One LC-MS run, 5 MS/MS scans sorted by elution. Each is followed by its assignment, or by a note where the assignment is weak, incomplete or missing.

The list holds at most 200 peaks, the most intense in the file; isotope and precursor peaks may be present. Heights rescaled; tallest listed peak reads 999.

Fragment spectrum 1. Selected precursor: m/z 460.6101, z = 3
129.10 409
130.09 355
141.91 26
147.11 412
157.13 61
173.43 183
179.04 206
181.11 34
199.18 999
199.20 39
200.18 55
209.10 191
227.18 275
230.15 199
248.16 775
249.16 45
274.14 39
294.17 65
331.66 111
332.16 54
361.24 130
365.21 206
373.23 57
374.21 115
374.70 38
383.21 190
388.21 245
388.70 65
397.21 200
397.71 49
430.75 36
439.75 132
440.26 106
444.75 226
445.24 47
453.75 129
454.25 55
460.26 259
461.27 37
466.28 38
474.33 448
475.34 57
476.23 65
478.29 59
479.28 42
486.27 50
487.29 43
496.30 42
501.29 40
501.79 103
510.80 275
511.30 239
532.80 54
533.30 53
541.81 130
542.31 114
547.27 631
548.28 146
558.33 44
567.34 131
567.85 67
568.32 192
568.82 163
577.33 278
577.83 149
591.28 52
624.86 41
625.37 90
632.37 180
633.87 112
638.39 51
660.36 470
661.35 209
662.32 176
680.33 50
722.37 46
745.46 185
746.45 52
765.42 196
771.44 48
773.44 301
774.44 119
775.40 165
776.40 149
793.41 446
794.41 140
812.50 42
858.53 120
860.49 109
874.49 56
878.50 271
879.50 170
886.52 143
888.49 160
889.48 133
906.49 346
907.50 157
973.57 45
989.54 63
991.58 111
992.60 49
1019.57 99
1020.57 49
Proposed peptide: LLAHRPW(diox)LITK
Reliability: 85%
Measured neutral mass: 1378.808 Da
Fragment annotation: 147.11 = y1, 248.16 = y2, 361.24 = y3, 474.33 = y4, 541.81 = y8^2, 577.33 = y9^2, 633.87 = y10^2, 227.18 = b2, 906.49 = b7, 453.75 = b7^2, 1019.57 = b8, 129.10 = y1-H2O, 130.09 = y1-NH3, 230.15 = y2-H2O, 771.44 = y6-H2O, 532.80 = y8-H2O^2, 568.32 = y9-H2O^2, 624.86 = y10-H2O^2, 888.49 = b7-H2O, 444.75 = b7-H2O^2, 501.29 = b8-H2O^2, 199.18 = a2, 878.50 = a7, 991.58 = a8, 181.11 = int AH-CO, 209.10 = int AH, 294.17 = int HR, 332.16 = int W(diox)L, 365.21 = int AHR, 445.24 = int W(diox)LI, 478.29 = int LAHR, 200.18 = a2+i, 249.16 = y2+i, 454.25 = b7^2+i, 475.34 = y4+i, 533.30 = y8-H2O^2+i, 542.31 = y8^2+i, 568.82 = y9-H2O^2+i, 577.83 = y9^2+i, 879.50 = a7+i, 907.50 = b7+i, 1020.57 = b8+i

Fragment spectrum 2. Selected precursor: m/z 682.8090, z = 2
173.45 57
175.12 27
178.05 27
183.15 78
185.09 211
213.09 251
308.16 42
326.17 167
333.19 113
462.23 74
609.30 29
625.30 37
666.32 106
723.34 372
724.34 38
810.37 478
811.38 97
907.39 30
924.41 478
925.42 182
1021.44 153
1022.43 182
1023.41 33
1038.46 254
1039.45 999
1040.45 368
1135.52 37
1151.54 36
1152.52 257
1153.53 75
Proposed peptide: DPLN(deam)NSGGFESAR
Reliability: 98%
Measured neutral mass: 1363.603 Da
Fragment annotation: 175.12 = y1, 333.19 = y3, 462.23 = y4, 609.30 = y5, 666.32 = y6, 723.34 = y7, 810.37 = y8, 924.41 = y9, 1039.45 = y10, 1152.52 = y11, 625.30 = y12^2, 213.09 = b2, 326.17 = b3, 907.39 = y9-NH3, 1021.44 = y10-H2O, 1022.43 = y10-NH3, 308.16 = b3-H2O, 185.09 = a2, 724.34 = y7+i, 811.38 = y8+i, 925.42 = y9+i, 1040.45 = y10+i, 1153.53 = y11+i

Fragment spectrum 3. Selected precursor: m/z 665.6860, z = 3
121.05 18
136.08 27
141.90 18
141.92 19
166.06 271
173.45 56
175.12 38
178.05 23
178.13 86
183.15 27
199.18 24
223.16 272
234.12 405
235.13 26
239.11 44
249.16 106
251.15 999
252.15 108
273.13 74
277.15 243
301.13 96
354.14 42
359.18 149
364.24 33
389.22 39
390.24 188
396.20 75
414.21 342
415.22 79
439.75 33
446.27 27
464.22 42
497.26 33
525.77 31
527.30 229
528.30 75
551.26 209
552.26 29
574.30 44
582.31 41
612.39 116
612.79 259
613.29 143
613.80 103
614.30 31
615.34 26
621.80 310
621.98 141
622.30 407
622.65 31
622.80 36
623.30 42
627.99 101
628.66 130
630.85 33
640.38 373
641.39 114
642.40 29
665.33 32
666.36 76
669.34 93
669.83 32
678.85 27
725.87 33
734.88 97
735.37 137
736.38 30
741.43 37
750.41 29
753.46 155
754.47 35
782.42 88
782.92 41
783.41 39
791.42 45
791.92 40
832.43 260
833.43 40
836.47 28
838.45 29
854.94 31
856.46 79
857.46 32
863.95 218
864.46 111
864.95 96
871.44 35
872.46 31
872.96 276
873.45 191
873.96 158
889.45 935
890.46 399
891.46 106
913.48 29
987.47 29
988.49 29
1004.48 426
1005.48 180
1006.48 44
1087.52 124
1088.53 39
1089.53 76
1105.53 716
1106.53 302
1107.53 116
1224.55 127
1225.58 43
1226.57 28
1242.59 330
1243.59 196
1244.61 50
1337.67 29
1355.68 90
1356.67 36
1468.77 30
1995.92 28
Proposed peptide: LHYLLLHTDGPLASSW(ox)R
Reliability: 75%
Measured neutral mass: 1994.036 Da
Fragment annotation: 175.12 = y1, 464.22 = y3, 551.26 = y4, 622.30 = y5, 735.37 = y6, 832.43 = y7, 889.45 = y8, 1004.48 = y9, 1105.53 = y10, 1242.59 = y11, 621.80 = y11^2, 1355.68 = y12, 734.88 = y13^2, 791.42 = y14^2, 872.96 = y15^2, 627.99 = y16^3, 251.15 = b2, 414.21 = b3, 527.30 = b4, 640.38 = b5, 753.46 = b6, 582.31 = b10^2, 630.85 = b11^2, 359.18 = y6-H2O^2, 871.44 = y8-H2O, 1087.52 = y10-H2O, 612.79 = y11-H2O^2, 1337.67 = y12-H2O, 669.34 = y12-H2O^2, 669.83 = y12-NH3^2, 725.87 = y13-H2O^2, 782.42 = y14-H2O^2, 863.95 = y15-H2O^2, 396.20 = b3-H2O, 223.16 = a2, 612.39 = a5, 239.11 = int HT, 249.16 = int YL-CO, 273.13 = int HY-CO, 277.15 = int YL, 301.13 = int HY, 354.14 = int HTD, 364.24 = int LLH, 390.24 = int YLL, 136.08 = imm(Y), 252.15 = b2+i, 415.22 = b3+i, 528.30 = b4+i, 552.26 = y4+i, 613.29 = y11-H2O^2+i, 613.80 = y11-H2O^2+2i, 614.30 = y11-H2O^2+3i, 623.30 = y5+i, 641.39 = b5+i, 736.38 = y6+i, 754.47 = b6+i, 782.92 = y14-H2O^2+i, 791.92 = y14^2+i, 833.43 = y7+i, 864.46 = y15-H2O^2+i, 864.95 = y15-H2O^2+2i, 890.46 = y8+i, 891.46 = y8+2i, 1005.48 = y9+i, 1006.48 = y9+2i, 1088.53 = y10-H2O+i, 1106.53 = y10+i, 1107.53 = y10+2i, 1243.59 = y11+i, 1356.67 = y12+i

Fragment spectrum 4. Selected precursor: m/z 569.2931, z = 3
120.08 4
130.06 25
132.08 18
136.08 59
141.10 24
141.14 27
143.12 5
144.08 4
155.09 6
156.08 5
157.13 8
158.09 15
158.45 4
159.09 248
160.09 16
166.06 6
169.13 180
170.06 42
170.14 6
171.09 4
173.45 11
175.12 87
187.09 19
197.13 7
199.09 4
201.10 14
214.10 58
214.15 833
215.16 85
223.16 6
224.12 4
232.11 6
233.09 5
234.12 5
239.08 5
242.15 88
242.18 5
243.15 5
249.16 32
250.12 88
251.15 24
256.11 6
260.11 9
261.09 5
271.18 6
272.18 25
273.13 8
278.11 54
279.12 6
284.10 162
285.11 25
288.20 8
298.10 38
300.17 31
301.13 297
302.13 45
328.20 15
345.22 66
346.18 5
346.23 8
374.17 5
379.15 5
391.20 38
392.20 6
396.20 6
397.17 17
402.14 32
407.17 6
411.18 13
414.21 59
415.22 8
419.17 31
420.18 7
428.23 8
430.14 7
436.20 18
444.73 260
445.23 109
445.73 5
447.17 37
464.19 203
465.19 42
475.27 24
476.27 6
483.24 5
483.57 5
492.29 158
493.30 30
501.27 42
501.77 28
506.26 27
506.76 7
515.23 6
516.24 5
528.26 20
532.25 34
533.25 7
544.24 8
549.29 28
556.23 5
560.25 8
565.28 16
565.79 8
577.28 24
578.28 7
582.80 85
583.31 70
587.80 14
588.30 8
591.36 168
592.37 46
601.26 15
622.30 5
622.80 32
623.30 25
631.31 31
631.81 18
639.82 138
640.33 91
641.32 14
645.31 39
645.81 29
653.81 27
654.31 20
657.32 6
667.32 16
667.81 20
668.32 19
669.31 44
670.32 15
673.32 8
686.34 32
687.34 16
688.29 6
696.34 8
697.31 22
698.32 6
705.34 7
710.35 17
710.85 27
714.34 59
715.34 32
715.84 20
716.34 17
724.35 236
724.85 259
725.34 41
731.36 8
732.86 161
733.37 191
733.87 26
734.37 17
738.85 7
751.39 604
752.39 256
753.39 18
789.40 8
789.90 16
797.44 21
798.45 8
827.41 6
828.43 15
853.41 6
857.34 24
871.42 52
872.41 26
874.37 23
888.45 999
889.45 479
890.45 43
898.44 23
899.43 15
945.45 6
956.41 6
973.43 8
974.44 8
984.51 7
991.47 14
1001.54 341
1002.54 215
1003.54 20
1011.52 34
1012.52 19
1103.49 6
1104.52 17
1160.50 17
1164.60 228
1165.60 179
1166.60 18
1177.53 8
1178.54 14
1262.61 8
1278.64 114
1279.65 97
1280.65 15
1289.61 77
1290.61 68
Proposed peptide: (cam)-AIWNYIHC(cam)VFGIR
Reliability: 70%
Measured neutral mass: 1704.857 Da
Fragment annotation: 175.12 = y1, 288.20 = y2, 345.22 = y3, 492.29 = y4, 591.36 = y5, 751.39 = y6, 888.45 = y7, 444.73 = y7^2, 1001.54 = y8, 501.27 = y8^2, 1164.60 = y9, 582.80 = y9^2, 1278.64 = y10, 639.82 = y10^2, 732.86 = y11^2, 789.40 = y12^2, 242.15 = b2, 428.23 = b3, 705.34 = b5, 158.09 = y1-NH3, 271.18 = y2-NH3, 328.20 = y3-NH3, 475.27 = y4-NH3, 871.42 = y7-NH3, 984.51 = y8-NH3, 631.31 = y10-NH3^2, 724.35 = y11-NH3^2, 214.15 = a2, 223.16 = int IH-CO, 232.11 = int C(cam)V-CO, 250.12 = int NY-CO, 251.15 = int IH, 260.11 = int C(cam)V, 272.18 = int IW-CO, 273.13 = int WN-CO, 278.11 = int NY, 298.10 = int HC(cam), 300.17 = int IW, 301.13 = int WN, 391.20 = int NYI, 397.17 = int HC(cam)V, 411.18 = int IHC(cam), 414.21 = int IWN, 464.19 = int WNY, 528.26 = int NYIH, 544.24 = int HC(cam)VF, 577.28 = int IWNY, 120.08 = imm(F), 136.08 = imm(Y), 159.09 = imm(W), 160.09 = imm(W)+i, 215.16 = a2+i, 243.15 = b2+i, 279.12 = int NY+i, 302.13 = int WN+i, 346.23 = y3+i, 392.20 = int NYI+i, 445.23 = y7^2+i, 445.73 = y7^2+2i, 465.19 = int WNY+i, 476.27 = y4-NH3+i, 493.30 = y4+i, 501.77 = y8^2+i, 578.28 = int IWNY+i, 583.31 = y9^2+i, 592.37 = y5+i, 631.81 = y10-NH3^2+i, 640.33 = y10^2+i, 724.85 = y11-NH3^2+i, 733.37 = y11^2+i, 733.87 = y11^2+2i, 734.37 = y11^2+3i, 752.39 = y6+i, 753.39 = y6+2i, 889.45 = y7+i, 890.45 = y7+2i, 1002.54 = y8+i, 1003.54 = y8+2i, 1165.60 = y9+i, 1166.60 = y9+2i, 1279.65 = y10+i, 1280.65 = y10+2i

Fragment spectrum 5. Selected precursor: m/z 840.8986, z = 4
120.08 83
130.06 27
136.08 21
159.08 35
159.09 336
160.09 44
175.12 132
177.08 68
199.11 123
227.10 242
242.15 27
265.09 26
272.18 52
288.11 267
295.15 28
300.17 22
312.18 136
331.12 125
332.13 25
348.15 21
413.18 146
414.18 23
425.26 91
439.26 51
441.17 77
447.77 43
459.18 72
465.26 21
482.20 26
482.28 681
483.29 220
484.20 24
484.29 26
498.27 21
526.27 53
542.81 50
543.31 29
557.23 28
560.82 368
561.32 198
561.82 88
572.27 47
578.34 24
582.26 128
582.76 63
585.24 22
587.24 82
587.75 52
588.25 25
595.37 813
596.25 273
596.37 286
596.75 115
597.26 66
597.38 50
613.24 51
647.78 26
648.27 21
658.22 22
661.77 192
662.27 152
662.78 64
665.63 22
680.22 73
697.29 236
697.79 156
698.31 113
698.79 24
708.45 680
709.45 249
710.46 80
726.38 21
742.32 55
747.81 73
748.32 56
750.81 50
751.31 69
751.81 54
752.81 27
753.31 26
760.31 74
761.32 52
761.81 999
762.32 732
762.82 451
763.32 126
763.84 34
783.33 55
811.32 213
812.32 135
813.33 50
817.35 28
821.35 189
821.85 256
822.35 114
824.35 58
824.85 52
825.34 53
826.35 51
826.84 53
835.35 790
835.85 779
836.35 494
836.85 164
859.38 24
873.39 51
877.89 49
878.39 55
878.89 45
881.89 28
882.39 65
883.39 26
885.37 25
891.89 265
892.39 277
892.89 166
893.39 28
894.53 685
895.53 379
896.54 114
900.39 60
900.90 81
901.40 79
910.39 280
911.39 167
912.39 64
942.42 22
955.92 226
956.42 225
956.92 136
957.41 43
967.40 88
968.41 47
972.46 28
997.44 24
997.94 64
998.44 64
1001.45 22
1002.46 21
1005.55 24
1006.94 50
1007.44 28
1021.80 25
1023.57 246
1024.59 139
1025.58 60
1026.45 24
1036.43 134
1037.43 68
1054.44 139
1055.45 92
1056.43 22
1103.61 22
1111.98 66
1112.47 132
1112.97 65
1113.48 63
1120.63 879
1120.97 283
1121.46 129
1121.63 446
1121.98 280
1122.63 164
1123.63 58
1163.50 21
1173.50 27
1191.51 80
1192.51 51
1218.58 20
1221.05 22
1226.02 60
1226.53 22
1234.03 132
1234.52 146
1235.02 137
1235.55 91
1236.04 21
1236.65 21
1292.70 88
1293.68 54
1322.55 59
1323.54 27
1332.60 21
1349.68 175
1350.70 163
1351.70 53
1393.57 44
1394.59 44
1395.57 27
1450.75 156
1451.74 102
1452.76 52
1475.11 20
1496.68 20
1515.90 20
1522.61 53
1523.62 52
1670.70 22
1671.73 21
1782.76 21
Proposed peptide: no confident match
Measured neutral mass: 3359.565 Da

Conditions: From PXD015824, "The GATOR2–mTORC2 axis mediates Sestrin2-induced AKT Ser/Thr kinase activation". The sample was prepared from Homo sapiens. Experimental condition: strain: HepG2; material: cell lysate; extract: anti-Flag pull-down; time: 24 h after adenovirus. The proteins underwent trypsin digestion. Acquired on Orbitrap Fusion with HCD.